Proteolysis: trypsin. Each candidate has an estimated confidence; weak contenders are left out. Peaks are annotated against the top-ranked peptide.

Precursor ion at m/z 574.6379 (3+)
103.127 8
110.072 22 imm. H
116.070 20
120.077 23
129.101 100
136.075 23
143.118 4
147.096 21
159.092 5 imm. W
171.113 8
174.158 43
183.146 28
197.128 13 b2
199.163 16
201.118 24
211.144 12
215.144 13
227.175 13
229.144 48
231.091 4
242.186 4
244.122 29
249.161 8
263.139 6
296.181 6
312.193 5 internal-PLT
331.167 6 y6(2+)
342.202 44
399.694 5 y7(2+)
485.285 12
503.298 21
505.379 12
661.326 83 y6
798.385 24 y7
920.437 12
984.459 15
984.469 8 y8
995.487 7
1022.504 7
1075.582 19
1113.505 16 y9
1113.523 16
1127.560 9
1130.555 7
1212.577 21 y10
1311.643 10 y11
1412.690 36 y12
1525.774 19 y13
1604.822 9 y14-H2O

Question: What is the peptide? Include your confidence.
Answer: VPLTVVEWHPSNSTR
Confidence: very high

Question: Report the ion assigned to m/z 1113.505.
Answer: The peak at m/z 1113.505 comes from y9, that is, the last 9 residues (EWHPSNSTR), charge 1+.